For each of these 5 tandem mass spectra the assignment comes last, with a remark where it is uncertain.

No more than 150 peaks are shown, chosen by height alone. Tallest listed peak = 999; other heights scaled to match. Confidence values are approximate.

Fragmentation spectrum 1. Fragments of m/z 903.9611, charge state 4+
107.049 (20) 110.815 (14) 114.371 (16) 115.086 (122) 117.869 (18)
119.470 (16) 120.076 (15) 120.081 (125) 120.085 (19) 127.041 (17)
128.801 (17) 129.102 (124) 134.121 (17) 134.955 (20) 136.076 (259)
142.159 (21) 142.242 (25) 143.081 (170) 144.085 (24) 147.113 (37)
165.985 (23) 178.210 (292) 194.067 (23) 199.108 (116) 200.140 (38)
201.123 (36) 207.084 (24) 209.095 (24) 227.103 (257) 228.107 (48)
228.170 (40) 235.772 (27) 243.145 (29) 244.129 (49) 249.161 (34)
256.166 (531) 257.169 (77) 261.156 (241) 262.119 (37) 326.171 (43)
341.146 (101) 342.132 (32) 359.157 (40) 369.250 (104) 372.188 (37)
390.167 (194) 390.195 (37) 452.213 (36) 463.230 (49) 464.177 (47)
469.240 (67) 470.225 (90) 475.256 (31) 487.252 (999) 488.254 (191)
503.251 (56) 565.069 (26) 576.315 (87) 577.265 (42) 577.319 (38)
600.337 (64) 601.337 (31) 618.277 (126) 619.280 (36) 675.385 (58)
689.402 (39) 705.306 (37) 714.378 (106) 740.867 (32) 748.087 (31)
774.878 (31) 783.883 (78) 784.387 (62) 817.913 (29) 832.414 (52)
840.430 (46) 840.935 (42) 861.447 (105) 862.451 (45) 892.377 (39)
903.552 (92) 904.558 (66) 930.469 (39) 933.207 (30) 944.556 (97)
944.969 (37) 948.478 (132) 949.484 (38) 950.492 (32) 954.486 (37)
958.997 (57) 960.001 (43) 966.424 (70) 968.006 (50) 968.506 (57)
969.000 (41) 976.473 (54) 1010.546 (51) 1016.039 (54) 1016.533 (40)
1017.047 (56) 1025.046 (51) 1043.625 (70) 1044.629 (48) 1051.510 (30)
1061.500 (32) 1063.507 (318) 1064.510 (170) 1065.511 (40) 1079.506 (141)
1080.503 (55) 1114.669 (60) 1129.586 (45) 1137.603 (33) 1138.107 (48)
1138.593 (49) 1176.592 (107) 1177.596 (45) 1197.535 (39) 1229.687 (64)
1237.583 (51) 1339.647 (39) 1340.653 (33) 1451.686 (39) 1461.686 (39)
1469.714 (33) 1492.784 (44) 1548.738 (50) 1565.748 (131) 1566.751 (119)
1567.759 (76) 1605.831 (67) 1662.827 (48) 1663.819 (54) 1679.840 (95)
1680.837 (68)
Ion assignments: none made
Peptide call: no confident match

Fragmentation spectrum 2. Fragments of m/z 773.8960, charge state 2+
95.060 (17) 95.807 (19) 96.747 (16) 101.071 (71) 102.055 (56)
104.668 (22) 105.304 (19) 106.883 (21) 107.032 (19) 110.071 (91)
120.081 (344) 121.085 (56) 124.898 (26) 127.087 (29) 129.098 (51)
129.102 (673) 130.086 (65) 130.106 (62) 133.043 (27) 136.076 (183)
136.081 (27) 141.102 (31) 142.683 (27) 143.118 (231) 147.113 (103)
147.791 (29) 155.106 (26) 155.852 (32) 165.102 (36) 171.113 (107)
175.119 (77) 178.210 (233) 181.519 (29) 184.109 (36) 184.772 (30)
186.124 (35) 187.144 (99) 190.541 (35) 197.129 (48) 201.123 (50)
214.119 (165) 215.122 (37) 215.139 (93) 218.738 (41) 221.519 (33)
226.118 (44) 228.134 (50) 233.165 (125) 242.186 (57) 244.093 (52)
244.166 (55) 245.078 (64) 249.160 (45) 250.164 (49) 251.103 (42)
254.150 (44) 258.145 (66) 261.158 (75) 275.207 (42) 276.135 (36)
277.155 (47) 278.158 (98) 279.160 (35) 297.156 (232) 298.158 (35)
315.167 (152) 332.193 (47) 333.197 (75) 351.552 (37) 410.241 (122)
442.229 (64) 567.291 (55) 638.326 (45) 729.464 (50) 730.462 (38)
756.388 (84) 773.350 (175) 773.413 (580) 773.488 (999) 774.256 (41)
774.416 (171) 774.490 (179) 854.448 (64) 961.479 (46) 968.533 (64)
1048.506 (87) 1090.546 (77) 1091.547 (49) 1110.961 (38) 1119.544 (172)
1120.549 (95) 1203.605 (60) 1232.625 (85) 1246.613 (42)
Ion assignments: none made
Peptide call: none found

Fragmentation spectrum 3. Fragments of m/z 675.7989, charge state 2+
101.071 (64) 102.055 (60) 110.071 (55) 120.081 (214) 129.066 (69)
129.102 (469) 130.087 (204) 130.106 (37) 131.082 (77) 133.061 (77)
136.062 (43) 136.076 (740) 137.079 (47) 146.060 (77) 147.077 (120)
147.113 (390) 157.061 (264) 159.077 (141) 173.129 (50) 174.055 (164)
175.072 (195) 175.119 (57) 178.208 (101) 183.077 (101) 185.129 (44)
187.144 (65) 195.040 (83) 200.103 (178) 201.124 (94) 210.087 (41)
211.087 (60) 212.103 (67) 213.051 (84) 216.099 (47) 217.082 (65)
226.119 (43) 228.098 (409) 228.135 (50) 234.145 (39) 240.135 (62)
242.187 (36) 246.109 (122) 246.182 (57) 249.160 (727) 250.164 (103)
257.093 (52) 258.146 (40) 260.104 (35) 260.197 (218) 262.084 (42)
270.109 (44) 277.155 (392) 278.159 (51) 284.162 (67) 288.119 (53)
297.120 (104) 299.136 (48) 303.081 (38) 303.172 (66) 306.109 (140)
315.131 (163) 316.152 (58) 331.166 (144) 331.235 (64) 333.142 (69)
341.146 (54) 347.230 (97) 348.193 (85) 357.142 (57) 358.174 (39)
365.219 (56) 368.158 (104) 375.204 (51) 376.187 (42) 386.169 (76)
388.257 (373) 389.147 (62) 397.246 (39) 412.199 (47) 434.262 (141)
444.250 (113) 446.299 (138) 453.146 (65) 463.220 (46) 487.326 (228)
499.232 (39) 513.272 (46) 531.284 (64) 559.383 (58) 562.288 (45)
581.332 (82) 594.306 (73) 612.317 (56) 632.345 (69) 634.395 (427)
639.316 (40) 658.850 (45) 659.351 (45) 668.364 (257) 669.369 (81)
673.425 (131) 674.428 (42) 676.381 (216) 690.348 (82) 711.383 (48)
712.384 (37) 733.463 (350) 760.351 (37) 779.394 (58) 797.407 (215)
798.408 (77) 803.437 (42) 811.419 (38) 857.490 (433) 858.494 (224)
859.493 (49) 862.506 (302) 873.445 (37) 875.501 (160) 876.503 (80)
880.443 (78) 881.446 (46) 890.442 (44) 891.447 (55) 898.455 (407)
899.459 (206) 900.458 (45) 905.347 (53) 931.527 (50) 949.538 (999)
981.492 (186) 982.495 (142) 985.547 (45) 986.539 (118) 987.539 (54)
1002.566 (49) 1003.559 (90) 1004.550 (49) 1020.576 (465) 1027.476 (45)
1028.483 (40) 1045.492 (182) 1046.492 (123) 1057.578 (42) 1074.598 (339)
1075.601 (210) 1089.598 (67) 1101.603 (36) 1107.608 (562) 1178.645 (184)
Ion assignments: none made
Peptide call: none found

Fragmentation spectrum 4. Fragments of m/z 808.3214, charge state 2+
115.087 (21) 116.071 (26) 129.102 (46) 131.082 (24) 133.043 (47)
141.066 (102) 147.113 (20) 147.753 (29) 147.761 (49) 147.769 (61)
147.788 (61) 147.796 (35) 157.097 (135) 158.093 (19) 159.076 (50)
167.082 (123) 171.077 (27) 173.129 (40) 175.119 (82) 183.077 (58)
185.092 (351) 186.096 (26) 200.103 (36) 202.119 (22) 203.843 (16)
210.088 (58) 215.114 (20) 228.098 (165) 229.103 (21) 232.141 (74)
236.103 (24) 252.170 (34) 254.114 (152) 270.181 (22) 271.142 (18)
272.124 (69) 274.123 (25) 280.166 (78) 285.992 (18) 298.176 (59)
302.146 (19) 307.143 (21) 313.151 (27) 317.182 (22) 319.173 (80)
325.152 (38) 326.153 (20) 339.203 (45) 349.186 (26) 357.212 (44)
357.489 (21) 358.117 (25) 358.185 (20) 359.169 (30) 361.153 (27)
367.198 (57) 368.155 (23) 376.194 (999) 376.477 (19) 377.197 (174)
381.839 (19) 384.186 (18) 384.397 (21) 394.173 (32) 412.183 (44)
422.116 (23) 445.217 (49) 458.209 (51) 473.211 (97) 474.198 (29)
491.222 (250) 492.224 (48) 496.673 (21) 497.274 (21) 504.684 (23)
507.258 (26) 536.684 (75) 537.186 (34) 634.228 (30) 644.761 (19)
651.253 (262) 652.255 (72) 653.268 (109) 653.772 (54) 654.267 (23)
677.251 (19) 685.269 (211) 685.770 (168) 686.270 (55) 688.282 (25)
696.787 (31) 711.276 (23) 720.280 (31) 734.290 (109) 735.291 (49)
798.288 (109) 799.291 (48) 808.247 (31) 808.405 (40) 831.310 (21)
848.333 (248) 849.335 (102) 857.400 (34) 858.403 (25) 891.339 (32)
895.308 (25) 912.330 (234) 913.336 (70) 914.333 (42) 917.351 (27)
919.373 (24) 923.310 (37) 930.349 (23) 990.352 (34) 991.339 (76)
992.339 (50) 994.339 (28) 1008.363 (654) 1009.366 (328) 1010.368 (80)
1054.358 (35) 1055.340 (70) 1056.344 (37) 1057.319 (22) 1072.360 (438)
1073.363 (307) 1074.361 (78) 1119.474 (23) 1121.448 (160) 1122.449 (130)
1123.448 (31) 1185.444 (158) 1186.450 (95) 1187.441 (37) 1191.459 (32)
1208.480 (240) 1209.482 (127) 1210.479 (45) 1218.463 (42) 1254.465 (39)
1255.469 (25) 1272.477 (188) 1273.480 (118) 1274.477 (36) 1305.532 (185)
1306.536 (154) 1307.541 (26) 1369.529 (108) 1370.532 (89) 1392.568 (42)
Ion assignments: 131.082 a2, 133.043 immonium C(cam), 141.066 b2-H2O, 157.097 internal SP-CO, 158.093 y1-NH3, 159.076 b2, 167.082 internal SP-H2O, 175.119 y1, 185.092 internal SP, 186.096 internal SP iso1, 215.114 y2-NH3, 228.098 b3-H2O, 229.103 b3-H2O iso1, 232.141 y2, 254.114 internal SPS-H2O, 272.124 internal SPS, 274.123 internal IC[Carbamidomethyl], 280.166 internal PSI-H2O, 298.176 internal PSI, 302.146 y3-NH3, 319.173 y3, 325.152 b4-H2O, 358.185 y4-H2O, 359.169 y4-NH3, 361.153 internal SIC[Carbamidomethyl], 376.194 y4, 377.197 y4 iso1, 412.183 b5-H2O, 422.116 internal C[Carbamidomethyl]NM[Oxidation], 458.209 internal PSIC[Carbamidomethyl], 473.211 y5-H2O, 474.198 y5-NH3, 491.222 y5, 492.224 y5 iso1, 504.684 y9-CH4SO(2+), 536.684 y9(2+), 537.186 y9(2+) iso1, 634.228 y6-NH3, 651.253 y6, 652.255 y6 iso1, 653.268 y12-CH4SO(2+), 653.772 y12-CH4SO(2+) iso1, 654.267 y12-CH4SO(2+) iso2, 685.269 y12(2+), 685.770 y12(2+) iso1, 686.270 y12(2+) iso2, 734.290 y7-CH4SO, 735.291 y7-CH4SO iso1, 798.288 y7, 799.291 y7 iso1, 848.333 y8-CH4SO, 849.335 y8-CH4SO iso1, 895.308 y8-NH3, 912.330 y8, 913.336 y8 iso1, 914.333 y8 iso2, 1008.363 y9-CH4SO, 1009.366 y9-CH4SO iso1, 1010.368 y9-CH4SO iso2, 1054.358 y9-H2O, 1055.340 y9-NH3, 1056.344 y9-NH3 iso1, 1072.360 y9, 1073.363 y9 iso1, 1074.361 y9 iso2, 1121.448 y10-CH4SO, 1122.449 y10-CH4SO iso1, 1123.448 y10-CH4SO iso2, 1185.444 y10, 1186.450 y10 iso1, 1187.441 y10 iso2, 1208.480 y11-CH4SO, 1209.482 y11-CH4SO iso1, 1210.479 y11-CH4SO iso2, 1254.465 y11-H2O, 1255.469 y11-H2O iso1, 1272.477 y11, 1273.480 y11 iso1, 1274.477 y11 iso2, 1305.532 y12-CH4SO, 1306.536 y12-CH4SO iso1, 1307.541 y12-CH4SO iso2, 1369.529 y12, 1370.532 y12 iso1, 1392.568 y13-CH4SO
Peptide call: GTSPSIC[Carbamidomethyl]NM[Oxidation]C[Carbamidomethyl]N[Deamidated]GSGR isolated at M+1 (prob. 99%)

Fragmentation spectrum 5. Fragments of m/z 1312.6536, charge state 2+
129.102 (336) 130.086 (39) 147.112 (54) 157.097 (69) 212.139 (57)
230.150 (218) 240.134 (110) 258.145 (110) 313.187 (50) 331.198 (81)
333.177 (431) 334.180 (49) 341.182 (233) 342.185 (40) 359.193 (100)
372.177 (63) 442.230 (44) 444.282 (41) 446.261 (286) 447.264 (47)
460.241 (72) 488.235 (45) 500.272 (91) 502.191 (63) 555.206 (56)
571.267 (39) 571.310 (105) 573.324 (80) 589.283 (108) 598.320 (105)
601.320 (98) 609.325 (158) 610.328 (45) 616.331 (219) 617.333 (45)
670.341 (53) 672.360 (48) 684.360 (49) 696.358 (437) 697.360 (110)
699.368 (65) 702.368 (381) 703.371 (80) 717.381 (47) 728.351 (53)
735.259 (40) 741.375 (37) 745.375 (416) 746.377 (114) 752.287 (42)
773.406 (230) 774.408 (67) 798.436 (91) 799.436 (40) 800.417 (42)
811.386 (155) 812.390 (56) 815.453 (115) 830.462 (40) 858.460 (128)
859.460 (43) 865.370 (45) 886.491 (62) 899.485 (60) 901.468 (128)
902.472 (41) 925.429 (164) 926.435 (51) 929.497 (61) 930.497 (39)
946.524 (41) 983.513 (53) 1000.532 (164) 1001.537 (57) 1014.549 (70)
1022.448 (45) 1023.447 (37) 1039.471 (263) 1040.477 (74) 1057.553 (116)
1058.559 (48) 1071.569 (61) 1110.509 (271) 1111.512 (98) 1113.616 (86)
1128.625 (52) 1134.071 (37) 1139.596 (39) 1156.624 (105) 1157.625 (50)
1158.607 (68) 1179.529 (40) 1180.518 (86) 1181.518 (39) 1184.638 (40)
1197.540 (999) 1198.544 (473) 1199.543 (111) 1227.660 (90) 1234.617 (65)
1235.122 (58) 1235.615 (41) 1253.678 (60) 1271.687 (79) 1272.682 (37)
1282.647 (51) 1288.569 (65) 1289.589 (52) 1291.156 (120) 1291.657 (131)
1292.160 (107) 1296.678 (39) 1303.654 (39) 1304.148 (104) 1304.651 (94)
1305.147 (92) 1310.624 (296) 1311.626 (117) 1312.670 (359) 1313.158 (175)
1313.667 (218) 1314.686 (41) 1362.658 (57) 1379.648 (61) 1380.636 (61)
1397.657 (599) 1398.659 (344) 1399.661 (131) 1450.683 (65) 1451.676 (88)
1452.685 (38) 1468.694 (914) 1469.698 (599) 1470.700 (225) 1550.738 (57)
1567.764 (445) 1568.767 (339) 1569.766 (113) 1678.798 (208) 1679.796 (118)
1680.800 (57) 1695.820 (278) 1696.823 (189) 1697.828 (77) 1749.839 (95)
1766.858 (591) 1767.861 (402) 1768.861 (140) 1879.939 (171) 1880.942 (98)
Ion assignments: 129.102 y1-H2O, 130.086 y1-NH3, 147.112 y1, 212.139 internal TK-H2O, 230.150 internal TK, 258.145 y2-H2O, 313.187 internal TTK-H2O, 331.198 internal TTK, 333.177 y3, 334.180 internal YIG, 341.182 internal TKE-H2O, 342.185 internal TKE-H2O iso1, 359.193 internal TKE, 372.177 internal EEI, 446.261 y4, 447.264 y4 iso1, 460.241 internal TTKE, 488.235 internal TKEE, 500.272 internal KEEI, 609.325 y5, 610.328 y5 iso1, 696.358 y6, 697.360 y6 iso1, 811.386 y7, 812.390 y7 iso1, 925.429 y8, 926.435 y8 iso1, 1022.448 y9-NH3, 1023.447 y9-NH3 iso1, 1039.471 y9, 1040.477 y9 iso1, 1057.553 b9, 1058.559 b9 iso1, 1110.509 y10, 1111.512 y10 iso1, 1179.529 y11-H2O, 1180.518 y11-NH3, 1181.518 y11-NH3 iso1, 1197.540 y11, 1198.544 y11 iso1, 1199.543 y11 iso2, 1227.660 b11, 1296.678 b12-H2O, 1303.654 p-H2O(2+), 1304.148 p-NH3(2+), 1304.651 p-NH3(2+) iso1, 1305.147 p-NH3(2+) iso2, 1310.624 y12, 1311.626 y12 iso1, 1312.670 p(2+), 1313.158 p(2+) iso1, 1313.667 p(2+) iso2, 1379.648 y13-H2O, 1380.636 y13-H2O iso1, 1397.657 y13, 1398.659 y13 iso1, 1399.661 y13 iso2, 1450.683 y14-H2O, 1451.676 y14-NH3, 1452.685 y14-NH3 iso1, 1468.694 y14, 1469.698 y14 iso1, 1470.700 y14 iso2, 1550.738 y15-NH3, 1567.764 y15, 1568.767 y15 iso1, 1569.766 y15 iso2, 1678.798 y16-H2O, 1679.796 y16-H2O iso1, 1680.800 y16-H2O iso2, 1749.839 y17-H2O
Peptide call: [Acetyl]-ITTKEEIAQ[Deamidated]VASISANNDSYIGEK (prob. 35%) / [Acetyl]-ITTKEEIAQVASISANNDSYIGEK isolated at M+1 (prob. 30%) / ITTK[Acetyl]EEIAQVASISANNDSYIGEK isolated at M+1 (prob. 25%)

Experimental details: The sample was taken from Borreliella burgdorferi. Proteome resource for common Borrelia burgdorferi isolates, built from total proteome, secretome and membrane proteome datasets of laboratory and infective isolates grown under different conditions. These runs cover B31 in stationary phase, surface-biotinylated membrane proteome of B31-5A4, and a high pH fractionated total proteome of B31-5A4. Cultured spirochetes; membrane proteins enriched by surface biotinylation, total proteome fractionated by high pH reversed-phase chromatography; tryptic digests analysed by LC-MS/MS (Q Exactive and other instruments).